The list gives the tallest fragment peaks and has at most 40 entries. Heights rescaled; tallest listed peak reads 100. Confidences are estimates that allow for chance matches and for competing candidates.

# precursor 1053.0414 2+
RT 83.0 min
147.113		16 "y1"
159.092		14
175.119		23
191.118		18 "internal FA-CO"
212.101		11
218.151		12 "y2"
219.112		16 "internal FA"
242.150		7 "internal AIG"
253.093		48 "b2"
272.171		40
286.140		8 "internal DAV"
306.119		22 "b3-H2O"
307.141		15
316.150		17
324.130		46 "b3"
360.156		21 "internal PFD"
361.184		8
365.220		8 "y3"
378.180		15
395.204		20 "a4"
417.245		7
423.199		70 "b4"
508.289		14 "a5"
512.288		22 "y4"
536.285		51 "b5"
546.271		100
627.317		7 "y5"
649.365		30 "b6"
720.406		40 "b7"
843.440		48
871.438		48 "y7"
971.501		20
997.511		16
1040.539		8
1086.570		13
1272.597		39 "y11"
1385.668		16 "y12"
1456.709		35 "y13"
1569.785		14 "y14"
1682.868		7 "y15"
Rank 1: HDAVLIAIGSEQPFDFFAK
How sure: very strong, 99%
Molecular formula: C99H145N23O28; Theoretical neutral mass: 2104.0629 Da; Mass error: +2.5 ppm; Matched intensity: 64%; Bonds covered: 13 of 18; Order not shown by the fragments: H1-D2, G9-Q12, P13-F14

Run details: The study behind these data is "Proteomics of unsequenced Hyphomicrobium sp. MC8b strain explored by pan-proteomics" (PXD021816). This one is from Hyphomicrobium sp. MC8b. The sample: strain: MC8b; material: cells; medium: mineral minimal medium; time: exponential phase; genome: PRJEB40967. The digestion used trypsin. Spectra from Q Exactive HF.